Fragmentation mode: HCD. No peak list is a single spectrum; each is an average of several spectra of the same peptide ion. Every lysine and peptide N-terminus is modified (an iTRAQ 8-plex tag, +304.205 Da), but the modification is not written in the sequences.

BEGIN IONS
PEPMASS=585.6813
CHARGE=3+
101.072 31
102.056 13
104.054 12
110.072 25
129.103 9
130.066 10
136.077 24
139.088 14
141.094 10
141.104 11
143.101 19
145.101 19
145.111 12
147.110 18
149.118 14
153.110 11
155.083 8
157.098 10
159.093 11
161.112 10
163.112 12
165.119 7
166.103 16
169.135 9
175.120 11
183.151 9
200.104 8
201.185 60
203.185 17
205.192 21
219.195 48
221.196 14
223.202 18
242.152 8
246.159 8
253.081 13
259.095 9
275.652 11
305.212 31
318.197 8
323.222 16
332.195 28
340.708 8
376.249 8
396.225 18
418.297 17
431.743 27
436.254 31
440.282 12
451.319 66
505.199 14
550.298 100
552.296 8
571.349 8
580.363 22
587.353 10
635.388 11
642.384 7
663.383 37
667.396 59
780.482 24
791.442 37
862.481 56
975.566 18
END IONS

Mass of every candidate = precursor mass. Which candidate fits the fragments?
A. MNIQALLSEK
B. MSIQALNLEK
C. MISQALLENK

It's A: MNIQALLSEK. The counts of b and y ions that match are 10 for A, 3 for B and 2 for C.

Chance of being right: 0.99
Fragment annotation: 550.298 b2; 451.319 y1; 667.396 y3; 862.481 b5; 791.442 b4; 663.383 b3; 436.254 b1; 101.072 immonium Q; 305.212 whole tag; 780.482 y4; 580.363 y2; 975.566 b6; 102.056 immonium E; 104.054 immonium M; 635.388 a3